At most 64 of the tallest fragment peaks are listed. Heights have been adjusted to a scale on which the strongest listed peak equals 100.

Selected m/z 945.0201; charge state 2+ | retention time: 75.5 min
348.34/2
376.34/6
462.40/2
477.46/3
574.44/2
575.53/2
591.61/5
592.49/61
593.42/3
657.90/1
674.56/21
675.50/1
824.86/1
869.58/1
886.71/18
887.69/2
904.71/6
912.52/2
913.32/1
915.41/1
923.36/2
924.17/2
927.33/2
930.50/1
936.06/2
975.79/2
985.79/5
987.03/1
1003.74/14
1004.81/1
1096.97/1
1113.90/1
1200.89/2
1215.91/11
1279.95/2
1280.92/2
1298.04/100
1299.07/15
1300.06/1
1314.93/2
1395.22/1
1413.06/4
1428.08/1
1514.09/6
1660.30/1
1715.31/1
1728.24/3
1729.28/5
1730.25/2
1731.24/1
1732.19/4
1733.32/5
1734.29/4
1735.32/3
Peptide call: [TMTpro]-ATDPSQVPDVISSIR
Confidence in the match: 0.99
Modified residues: a TMTpro tag on the N-terminus
Theoretical neutral mass: 1888.0226 Da
Error: +1.6 ppm
Matched intensity: 80%
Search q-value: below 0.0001
From protein: TBC1 domain family member 4 (TBC1D4, O60343)
Location: 161-175
Precursor neutral mass: 1888.026 Da
Marked peaks: y(4) 462.40, y(5) 575.53, y(6) 674.56, y(12) 1298.04, y(13) 1413.06, y(14) 1514.09, b(1) 376.34, b(2) 477.46, b(3) 592.49, b(6) 904.71, b(7) 1003.74, b(9) 1215.91, b(10) 1314.93, y(12)-H2O 1279.95, b(3)-H2O 574.44, a(1) 348.34, y(8) or b(6)-H2O 886.71, b(3) M+1 593.42, y(6) M+1 675.50, b(7) M+1 1004.81, y(12) M+1 1299.07

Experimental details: The sample under study is from Homo sapiens. Conditions of this sample: strain: Ramos; material: cells. Protein cleavage by trypsin. Ion dissociation was performed by CID. The fragment scans are low resolution (about ±0.5 m/z).